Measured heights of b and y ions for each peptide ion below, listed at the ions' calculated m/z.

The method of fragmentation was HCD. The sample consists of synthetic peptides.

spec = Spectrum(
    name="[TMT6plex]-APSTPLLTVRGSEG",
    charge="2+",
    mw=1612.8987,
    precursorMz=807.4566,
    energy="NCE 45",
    peaks={
    205.082: (20, "y2"),
    301.207: (999, "b1"),
    398.260: (60, "b2"),
    485.292: (140, "b3"),
    505.237: (90, "y5"),
    586.340: (410, "b4"),
    604.305: (80, "y6"),
    705.353: (70, "y7"),
    796.477: (170, "b6"),
    818.437: (80, "y8"),
    909.561: (40, "b7"),
    931.521: (30, "y9"),
    1010.608: (20, "b8"),
    1028.573: (130, "y10"),
    1129.621: (20, "y11"),
    1216.653: (30, "y12"),
    1313.706: (110, "y13")
}
)

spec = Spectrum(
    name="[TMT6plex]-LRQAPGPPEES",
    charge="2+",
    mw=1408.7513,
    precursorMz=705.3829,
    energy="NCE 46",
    peaks={
    106.050: (250, "y1"),
    343.254: (345, "b1"),
    398.256: (297, "b5^2"),
    426.766: (975, "b6^2"),
    461.188: (404, "y4"),
    475.293: (999, "b7^2"),
    499.355: (725, "b2"),
    523.819: (285, "b8^2"),
    558.241: (892, "y5"),
    588.340: (190, "b9^2"),
    615.262: (59, "y6"),
    627.414: (297, "b3"),
    698.451: (547, "b4"),
    712.315: (143, "y7"),
    795.504: (202, "b5"),
    852.525: (951, "b6")
}
)

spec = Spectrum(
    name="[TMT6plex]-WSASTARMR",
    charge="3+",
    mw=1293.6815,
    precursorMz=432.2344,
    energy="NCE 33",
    peaks={
    175.119: (999, "y1"),
    267.152: (130, "y4^2"),
    306.159: (280, "y2"),
    317.676: (80, "y5^2"),
    361.192: (50, "y6^2"),
    396.711: (100, "y7^2"),
    416.250: (260, "b1"),
    440.227: (549, "y8^2"),
    462.261: (80, "y3"),
    495.272: (599, "b7^2"),
    503.282: (929, "b2"),
    560.792: (300, "b8^2"),
    574.319: (799, "b3"),
    634.345: (70, "y5"),
    661.351: (390, "b4"),
    721.377: (60, "y6"),
    762.398: (90, "b5"),
    792.414: (40, "y7"),
    833.435: (50, "b6"),
    879.447: (120, "y8")
}
)